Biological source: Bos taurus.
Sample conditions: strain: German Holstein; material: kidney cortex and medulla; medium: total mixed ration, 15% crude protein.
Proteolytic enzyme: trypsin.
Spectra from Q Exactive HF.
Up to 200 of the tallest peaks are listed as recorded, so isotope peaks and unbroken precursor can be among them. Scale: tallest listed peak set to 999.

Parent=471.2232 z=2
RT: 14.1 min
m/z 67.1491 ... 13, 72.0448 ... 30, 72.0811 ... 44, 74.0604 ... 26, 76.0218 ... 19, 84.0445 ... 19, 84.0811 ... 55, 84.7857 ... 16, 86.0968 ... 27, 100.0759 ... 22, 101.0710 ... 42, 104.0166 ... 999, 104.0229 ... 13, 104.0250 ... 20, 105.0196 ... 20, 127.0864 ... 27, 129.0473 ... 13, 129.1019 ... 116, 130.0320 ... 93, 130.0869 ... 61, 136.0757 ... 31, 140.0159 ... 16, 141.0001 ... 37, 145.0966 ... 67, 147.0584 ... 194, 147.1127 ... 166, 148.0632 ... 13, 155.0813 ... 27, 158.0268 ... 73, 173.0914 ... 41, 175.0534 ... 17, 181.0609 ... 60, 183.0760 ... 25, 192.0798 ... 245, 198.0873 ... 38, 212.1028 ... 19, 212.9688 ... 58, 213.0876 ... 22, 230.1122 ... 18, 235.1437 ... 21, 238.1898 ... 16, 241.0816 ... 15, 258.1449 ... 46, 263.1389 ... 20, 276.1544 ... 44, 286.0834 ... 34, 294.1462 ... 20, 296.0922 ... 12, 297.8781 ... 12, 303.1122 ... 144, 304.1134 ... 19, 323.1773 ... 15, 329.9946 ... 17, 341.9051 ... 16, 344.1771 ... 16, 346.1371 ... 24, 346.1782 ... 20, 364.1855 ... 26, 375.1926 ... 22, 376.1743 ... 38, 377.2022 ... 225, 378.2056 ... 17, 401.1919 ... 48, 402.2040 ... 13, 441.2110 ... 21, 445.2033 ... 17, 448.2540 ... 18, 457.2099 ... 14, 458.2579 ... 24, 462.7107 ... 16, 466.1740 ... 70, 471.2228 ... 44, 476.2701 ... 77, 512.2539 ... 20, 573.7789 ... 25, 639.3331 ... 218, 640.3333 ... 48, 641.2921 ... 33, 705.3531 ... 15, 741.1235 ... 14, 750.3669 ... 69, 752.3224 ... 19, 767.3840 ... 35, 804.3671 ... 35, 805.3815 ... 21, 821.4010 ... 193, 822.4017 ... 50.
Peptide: C[Propionamide]QYVTEK (0.99)
Calculated monoisotopic mass: 940.4324 Da | Explained intensity: 41% | Bonds covered: 6 of 6 | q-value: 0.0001 | Neutral mass: 940.432 Da | Order taken from the database: none
Peaks accounted for:
72.08  Imm-V
74.06  Imm-T
84.04  Imm-E-H2O
84.08  Imm-K-NH3
101.07  Imm-Q
129.10  y1-H2O
130.09  y1-NH3
136.08  Imm-Y
147.06  a1
147.11  y1
148.06  a1 iso1
258.14  y2-H2O
276.15  y2
286.08  b2-NH3
303.11  b2
304.11  b2 iso1
346.18  int YVT-H2O
364.19  int YVT
375.19  y6-H2O^2
377.20  y3
378.21  y3 iso1
458.26  y4-H2O
462.71  p-NH3^2
466.17  b3
471.22  p^2
476.27  y4
639.33  y5
640.33  y5 iso1
750.37  y6-NH3
767.38  y6